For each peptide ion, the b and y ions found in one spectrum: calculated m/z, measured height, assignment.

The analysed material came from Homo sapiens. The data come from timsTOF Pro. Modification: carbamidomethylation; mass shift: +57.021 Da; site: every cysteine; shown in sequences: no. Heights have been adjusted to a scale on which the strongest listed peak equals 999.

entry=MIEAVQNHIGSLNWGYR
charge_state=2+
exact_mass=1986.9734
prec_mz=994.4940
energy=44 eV
m/z, intensità, assegnazione
245.132, 354, b2+
374.174, 473, b3+
445.212, 328, b4+
581.283, 500, y4+
672.339, 666, b6+
695.326, 392, y5+
786.381, 430, b7+
808.410, 660, y6+
895.442, 709, y7+
923.440, 548, b8+
952.464, 360, y8+
1036.524, 999, b9+
1065.548, 398, y9+
1180.578, 446, b11+
1293.662, 263, b12+
1316.649, 370, y11+
1444.708, 134, y12+
$$$$

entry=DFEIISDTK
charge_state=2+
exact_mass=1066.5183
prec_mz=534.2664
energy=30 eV
m/z, intensità, assegnazione
263.103, 503, b2+
363.187, 666, y3+
392.145, 743, b3+
450.219, 914, y4+
563.304, 596, y5+
676.388, 627, y6+
805.430, 999, y7+
$$$$

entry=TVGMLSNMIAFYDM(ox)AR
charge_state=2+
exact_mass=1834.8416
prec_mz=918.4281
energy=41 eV
m/z, intensità, assegnazione
258.145, 558, b3+
508.218, 466, y4+
671.282, 803, y5+
818.350, 319, y6+
834.385, 355, b8+
889.387, 613, y7+
947.469, 999, b9+
1002.471, 325, y8+
1133.512, 147, y9+
1334.587, 233, y11+
1635.733, 441, y14+
$$$$

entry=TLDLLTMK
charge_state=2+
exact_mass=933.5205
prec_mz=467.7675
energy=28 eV
m/z, intensità, assegnazione
278.153, 749, y2+
330.166, 624, b3+
379.201, 733, y3+
443.250, 866, b4+
492.285, 350, y4+
556.334, 849, b5+
605.369, 391, y5+
720.396, 999, y6+
833.480, 758, y7+
$$$$

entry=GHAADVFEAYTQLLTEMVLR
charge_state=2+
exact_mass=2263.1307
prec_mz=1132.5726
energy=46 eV
m/z, intensità, assegnazione
288.203, 999, y2+
551.257, 376, b6+
748.402, 635, y6+
861.486, 776, y7+
898.405, 317, b9+
$$$$

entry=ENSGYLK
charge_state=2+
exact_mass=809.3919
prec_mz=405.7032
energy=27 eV
m/z, intensità, assegnazione
260.197, 999, y2+
423.260, 673, y3+
480.282, 746, y4+
567.314, 893, y5+
681.357, 653, y6+
$$$$

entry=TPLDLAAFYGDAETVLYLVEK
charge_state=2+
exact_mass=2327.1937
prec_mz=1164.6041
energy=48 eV
m/z, intensità, assegnazione
427.219, 999, b4+
540.303, 756, b5+
651.371, 947, y5+
764.455, 504, y6+
829.445, 565, b8+
992.509, 869, b9+
1164.557, 764, b11+
1164.651, 582, y10+
$$$$

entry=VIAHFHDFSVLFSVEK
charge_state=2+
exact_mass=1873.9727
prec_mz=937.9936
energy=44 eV
m/z, intensità, assegnazione
276.155, 950, y2+
421.256, 999, b4+
462.256, 389, y4+
568.324, 820, b5+
609.324, 210, y5+
705.383, 493, b6+
722.408, 654, y6+
820.410, 672, b7+
821.477, 370, y7+
908.509, 623, y8+
967.478, 216, b8+
1055.577, 395, y9+
1153.579, 407, b10+
1266.663, 234, b11+
1307.663, 62, y11+
$$$$

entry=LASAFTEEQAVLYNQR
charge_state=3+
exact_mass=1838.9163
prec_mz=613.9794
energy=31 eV
m/z, intensità, assegnazione
417.220, 263, y3+
490.266, 364, b5+
580.284, 207, y4+
693.368, 999, y5+
720.356, 526, b7+
792.436, 180, y6+
849.399, 255, b8+
863.473, 327, y7+
1048.495, 188, b10+
1120.575, 338, y9+
1249.617, 38, y10+
$$$$

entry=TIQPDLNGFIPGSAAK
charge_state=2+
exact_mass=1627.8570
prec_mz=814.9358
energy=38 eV
m/z, intensità, assegnazione
289.187, 999, y3+
343.198, 506, b3+
433.241, 708, y5+
530.293, 797, y6+
555.277, 480, b5+
643.377, 322, y7+
668.361, 582, b6+
782.404, 424, b7+
790.446, 892, y8+
847.467, 303, y9+
986.494, 576, b9+
1196.631, 310, b11+
1253.652, 626, b12+
1286.674, 234, y13+
1482.759, 379, b15+
$$$$